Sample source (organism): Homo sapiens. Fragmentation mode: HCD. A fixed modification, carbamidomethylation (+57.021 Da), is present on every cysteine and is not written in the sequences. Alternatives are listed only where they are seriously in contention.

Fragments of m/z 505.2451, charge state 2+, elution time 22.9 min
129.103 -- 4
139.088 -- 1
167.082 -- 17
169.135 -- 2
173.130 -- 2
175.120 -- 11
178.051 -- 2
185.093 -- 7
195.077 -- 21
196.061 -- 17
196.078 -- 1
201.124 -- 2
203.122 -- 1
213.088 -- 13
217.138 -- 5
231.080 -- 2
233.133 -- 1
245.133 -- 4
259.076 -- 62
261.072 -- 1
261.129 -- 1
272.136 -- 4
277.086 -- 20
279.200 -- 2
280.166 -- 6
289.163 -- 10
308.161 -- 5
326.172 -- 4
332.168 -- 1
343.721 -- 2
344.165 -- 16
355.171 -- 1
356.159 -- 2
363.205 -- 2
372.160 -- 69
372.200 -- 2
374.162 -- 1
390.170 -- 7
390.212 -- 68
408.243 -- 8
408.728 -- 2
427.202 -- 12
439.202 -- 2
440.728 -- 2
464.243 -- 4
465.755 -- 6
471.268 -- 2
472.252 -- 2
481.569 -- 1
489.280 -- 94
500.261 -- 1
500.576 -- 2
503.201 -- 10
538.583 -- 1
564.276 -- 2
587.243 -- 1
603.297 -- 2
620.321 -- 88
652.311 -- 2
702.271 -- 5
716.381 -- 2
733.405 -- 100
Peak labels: 175.12 is y1+; 289.16 is y2+; 390.21 is y3+; 489.28 is y4+; 620.32 is y5+; 733.41 is y6+; 440.73 is y7++; 277.09 is b2+; 390.17 is b3+; 272.14 is y2-NH3+; 372.20 is y3-H2O+; 471.27 is y4-H2O+; 472.25 is y4-NH3+; 603.30 is y5-NH3+; 716.38 is y6-NH3+; 408.73 is y7-CH4SO++; 213.09 is b2-CH4SO+; 259.08 is b2-H2O+; 326.17 is b3-CH4SO+; 372.16 is b3-H2O+; 503.20 is b4-H2O+; 173.13 is int. VT-CO; 201.12 is int. VT; 217.14 is int. LM-CO; 233.13 is int. M[+15.9949]L-CO; 245.13 is int. LM; 261.13 is int. M[+15.9949]L; 332.17 is int. MVT
Likeliest peptide: EM[+15.9949]LMVTNR (almost certain)
Modified residues: oxidation on M2; Theoretical neutral mass: 1008.4732 Da; Error: +2.4 ppm; Intensity explained: 79%; Bonds covered: 7 of 7; From protein: Actin-binding LIM protein 1 (ABLIM1, O14639); Residues: 719-726; Protein's organism: Homo sapiens; Neutral mass: 1008.476 Da